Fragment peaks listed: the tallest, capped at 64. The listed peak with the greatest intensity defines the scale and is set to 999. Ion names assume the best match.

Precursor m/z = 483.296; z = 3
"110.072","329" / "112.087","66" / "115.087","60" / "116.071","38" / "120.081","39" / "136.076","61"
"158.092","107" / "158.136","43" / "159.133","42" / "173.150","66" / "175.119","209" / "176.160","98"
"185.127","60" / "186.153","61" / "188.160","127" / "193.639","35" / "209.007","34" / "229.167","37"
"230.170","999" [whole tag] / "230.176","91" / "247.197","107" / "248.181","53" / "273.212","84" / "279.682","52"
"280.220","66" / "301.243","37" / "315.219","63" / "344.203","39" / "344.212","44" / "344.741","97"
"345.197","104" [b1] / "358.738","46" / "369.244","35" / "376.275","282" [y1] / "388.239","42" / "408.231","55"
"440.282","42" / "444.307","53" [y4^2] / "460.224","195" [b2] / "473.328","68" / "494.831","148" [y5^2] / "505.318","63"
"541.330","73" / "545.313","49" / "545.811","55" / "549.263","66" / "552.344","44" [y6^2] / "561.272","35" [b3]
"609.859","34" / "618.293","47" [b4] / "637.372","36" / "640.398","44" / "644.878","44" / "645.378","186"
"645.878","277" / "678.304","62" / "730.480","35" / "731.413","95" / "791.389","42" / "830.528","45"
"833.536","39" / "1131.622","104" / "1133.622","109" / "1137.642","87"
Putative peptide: (+229.16)-DDTGPK(+229.16)K(+229.16)
Match probability: 0.95
Calculated monoisotopic mass: 1446.8651 Da | Explained intensity: 32% | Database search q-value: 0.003 | Organism: Homo sapiens

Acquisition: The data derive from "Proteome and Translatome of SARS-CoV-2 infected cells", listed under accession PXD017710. The analysed material came from Homo sapiens. Experimental condition: run type: fraction series; material: cells; fraction: 3. Proteins were proteolysed with trypsin. Spectra were acquired by HCD fragmentation; the instrument was Q Exactive HF.